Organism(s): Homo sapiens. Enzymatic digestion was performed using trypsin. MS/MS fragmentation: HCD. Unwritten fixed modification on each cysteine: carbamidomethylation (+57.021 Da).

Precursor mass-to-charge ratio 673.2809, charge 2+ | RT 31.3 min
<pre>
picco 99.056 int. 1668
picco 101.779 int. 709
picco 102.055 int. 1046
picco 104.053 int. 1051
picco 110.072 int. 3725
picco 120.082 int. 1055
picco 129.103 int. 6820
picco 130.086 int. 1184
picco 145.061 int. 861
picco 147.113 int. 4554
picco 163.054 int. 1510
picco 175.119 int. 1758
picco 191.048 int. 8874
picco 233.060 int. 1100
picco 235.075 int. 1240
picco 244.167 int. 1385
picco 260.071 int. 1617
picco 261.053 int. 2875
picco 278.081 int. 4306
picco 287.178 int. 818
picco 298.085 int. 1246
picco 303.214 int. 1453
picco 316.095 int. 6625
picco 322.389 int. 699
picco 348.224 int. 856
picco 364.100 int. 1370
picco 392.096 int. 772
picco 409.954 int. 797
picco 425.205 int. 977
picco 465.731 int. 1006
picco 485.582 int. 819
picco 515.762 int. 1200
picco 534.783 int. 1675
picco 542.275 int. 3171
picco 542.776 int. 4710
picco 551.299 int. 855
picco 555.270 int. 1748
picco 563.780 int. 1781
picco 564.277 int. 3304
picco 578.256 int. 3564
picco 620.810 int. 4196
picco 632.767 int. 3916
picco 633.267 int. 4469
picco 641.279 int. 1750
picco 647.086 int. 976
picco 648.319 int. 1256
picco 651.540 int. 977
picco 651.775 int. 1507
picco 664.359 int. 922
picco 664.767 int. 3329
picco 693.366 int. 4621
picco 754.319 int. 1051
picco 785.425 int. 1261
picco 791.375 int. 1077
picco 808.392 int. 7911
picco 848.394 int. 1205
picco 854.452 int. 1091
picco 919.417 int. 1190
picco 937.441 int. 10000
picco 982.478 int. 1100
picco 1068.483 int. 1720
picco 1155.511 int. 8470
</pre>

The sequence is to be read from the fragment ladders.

Precursor record: m/z 673.2809 | charge 2+ | neutral mass 1344.547 Da.

y ions: C-terminus first, starting mass water plus a proton (19.018):
y1 147.113: +128.095 = K
y2 303.214: +156.101 = R
y 693.366: +390.152 = a gap, not read here
y 808.392: +115.026 = D
y 937.441: +129.049 = E
y 1068.483: +131.042 = M
y 1155.511: +87.028 = S
Final y -> MH+: 190.04 = M(+15.99) with the terminal +43.01

In the b series, reading runs from the N-terminus and begins at a proton (1.007):
b1 191.048: +190.041 = M(+15.99) with the terminal +43.01
b2 278.081: +87.033 = S

That gives (+43.01)-M(+15.99)SMED<gap 390.152>RK; these steps do not settle the rest.

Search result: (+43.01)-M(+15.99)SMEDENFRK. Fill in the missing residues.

ENF weighs 390.154, for the gap of 390.152.
Calculated mass 1344.544 Da; observed 1344.547 Da.

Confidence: 99%
Annotation:
imm(E) 102.055
imm(M) 104.053
imm(F) 120.082
y1-18 129.103
y1-17 130.086
y1 147.113
a1 163.054
b1 191.048
b2-18 260.071
b2 278.081
y2 303.214
y9^2 578.256
precursor-64^2 641.279
precursor-17^2 664.767
y5 693.366
y6-17 791.375
y6 808.392
y7-18 919.417
y7 937.441
y8 1068.483
y9 1155.511